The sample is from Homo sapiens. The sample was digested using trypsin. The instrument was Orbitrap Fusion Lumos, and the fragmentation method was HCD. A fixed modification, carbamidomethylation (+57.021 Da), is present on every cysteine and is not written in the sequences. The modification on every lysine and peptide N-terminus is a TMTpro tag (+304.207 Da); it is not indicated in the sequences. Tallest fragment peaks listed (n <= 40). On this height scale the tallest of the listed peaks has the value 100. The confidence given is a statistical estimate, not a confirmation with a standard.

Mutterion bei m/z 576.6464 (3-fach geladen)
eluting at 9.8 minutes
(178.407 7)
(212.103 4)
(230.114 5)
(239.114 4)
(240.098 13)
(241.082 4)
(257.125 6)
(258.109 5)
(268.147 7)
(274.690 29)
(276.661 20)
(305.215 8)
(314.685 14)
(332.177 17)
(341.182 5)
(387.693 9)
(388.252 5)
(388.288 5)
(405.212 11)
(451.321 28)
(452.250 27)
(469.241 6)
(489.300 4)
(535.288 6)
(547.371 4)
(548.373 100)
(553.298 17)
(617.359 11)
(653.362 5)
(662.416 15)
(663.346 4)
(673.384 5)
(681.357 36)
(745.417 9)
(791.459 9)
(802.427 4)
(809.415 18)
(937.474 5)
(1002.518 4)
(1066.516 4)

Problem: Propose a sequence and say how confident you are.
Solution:
1. M[Oxidation]TQQQENPK: 0.99

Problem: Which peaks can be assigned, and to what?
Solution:
NP internal: 212.103
TQ internal: 230.114
QE-H2O internal: 240.098
QQ internal: 257.125
QE internal: 258.109
y2 2+: 274.690
intact tag: 305.215
y1: 451.321
b1: 452.250
b2-CH4SO: 489.300
b2-H2O: 535.288
y2: 548.373
b2: 553.298
b3-CH4SO: 617.359
a3: 653.362
y3: 662.416
b3-H2O: 663.346
b3: 681.357
b4-CH4SO: 745.417
y4: 791.459
b4: 809.415
b5: 937.474
b6-CH4SO: 1002.518
b6: 1066.516

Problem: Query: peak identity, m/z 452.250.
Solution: m/z 452.250 corresponds to b1, i.e. the first residue (M), charge 1+.

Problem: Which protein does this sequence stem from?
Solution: Protein flightless-1 homolog (FLII, Q13045), residues 1021 to 1029.

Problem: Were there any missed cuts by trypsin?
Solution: None.

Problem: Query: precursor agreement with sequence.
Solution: Calc. m/z 576.6462, error +0.3 ppm.